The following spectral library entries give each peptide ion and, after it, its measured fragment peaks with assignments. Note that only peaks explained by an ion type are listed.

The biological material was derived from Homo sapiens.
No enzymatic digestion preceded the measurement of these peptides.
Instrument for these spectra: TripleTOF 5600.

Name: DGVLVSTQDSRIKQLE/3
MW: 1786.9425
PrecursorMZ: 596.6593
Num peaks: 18
244.133 16 a3
261.143 16 y2
272.126 63 b3
385.205 39 b4
385.219 31 y6-NH3^2
484.279 18 b5
609.330 18 y10^2
652.829 25 y11^2
702.377 55 y12^2
758.921 100 y13^2
873.513 21 y7
988.547 16 y8
1116.611 30 y9
1217.668 31 y10
1286.678 22 y11-H2O
1304.681 18 y11
1403.763 22 y12
1516.857 99 y13
Est. probability: 99%

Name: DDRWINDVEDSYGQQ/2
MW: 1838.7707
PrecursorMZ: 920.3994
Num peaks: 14
130.052 10 y1-NH3
147.080 13 y1
315.131 24 y3-NH3
387.159 10 b3
556.205 11 b4-NH3
573.249 14 b4
673.293 9 b11^2
686.340 20 b5
800.373 27 b6
915.407 100 b7
1014.481 19 b8
1143.521 46 b9
1258.543 82 b10
1345.597 56 b11
Est. probability: 99%

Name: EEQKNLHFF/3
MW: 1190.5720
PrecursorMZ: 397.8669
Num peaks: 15
110.071 13 immonium H
120.080 42 immonium F
241.077 13 b2-H2O
313.150 9 y2
369.145 7 b3-H2O
403.225 7 y6^2
450.219 11 y3
563.296 6 y4
611.267 6 b5-H2O
677.324 9 y5
805.457 12 y6
916.452 16 y7-NH3
933.495 7 y7
1009.470 8 b8-NH3
1191.583 100 precursor
Est. probability: 99%

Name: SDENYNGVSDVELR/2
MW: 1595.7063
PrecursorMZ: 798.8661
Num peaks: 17
203.066 38 b2
288.196 36 y2
332.108 11 b3
446.167 13 b4
516.319 51 y4
609.216 34 b5
718.371 100 y6
817.434 22 y7
856.436 11 y8-H2O
874.462 88 y8
879.371 11 b8
970.501 15 y9-H2O
971.492 20 y9-NH3
988.500 90 y9
1134.525 14 y10-NH3
1151.578 39 y10
1265.605 15 y11
Est. probability: 99%

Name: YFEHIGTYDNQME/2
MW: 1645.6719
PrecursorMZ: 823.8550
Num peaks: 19
110.068 29 immonium H
136.076 79 immonium Y
148.059 30 y1
279.099 50 y2
283.149 49 a2
311.137 42 b2
414.172 30 FEH internal
549.243 31 a4
577.235 72 b4
690.330 76 b5
747.354 32 b6
830.402 39 b7-H2O
848.413 39 b7
1011.435 31 b8
1126.491 80 b9
1222.534 30 b10-H2O
1240.530 60 b10
1351.551 27 b11-NH3
1368.576 100 b11
Est. probability: 99%